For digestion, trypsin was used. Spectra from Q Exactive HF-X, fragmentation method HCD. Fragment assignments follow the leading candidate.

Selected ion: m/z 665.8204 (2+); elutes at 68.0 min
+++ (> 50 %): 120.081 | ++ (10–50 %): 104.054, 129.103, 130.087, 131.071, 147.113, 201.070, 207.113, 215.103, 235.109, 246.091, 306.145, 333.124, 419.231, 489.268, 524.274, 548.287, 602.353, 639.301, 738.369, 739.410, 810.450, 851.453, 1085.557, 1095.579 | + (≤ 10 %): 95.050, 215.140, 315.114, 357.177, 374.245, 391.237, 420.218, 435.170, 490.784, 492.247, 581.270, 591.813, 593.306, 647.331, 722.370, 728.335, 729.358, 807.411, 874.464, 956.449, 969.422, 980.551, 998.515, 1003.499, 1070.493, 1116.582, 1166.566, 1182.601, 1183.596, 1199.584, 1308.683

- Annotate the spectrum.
  147.113 is y1 +K, 524.274 is y4 +TFE, 639.301 is y5 +D, 738.369 is y6 +V, 851.453 is y7 +L, 998.515 is y8 +F, 1085.557 is y9 +S, 246.091 is b2 +MN, 333.124 is b3 +S, 129.103 is y1-H2O, 130.087 is y1-NH3, 315.114 is b3-H2O, 207.113 is int. SF-CO, 215.103 is int. VD, 235.109 is int. SF, 104.054 is imm(M), 120.081 is imm(F)

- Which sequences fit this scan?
  MNSFLVDTFEK
Confidence: 0.99

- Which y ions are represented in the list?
  y1, y4, y5, y6, y7, y8 and y9.

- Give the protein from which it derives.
  Histone H2B (PF3D7_1105100, Q8IIV1), residues 55 to 65.

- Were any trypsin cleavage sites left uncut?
  None.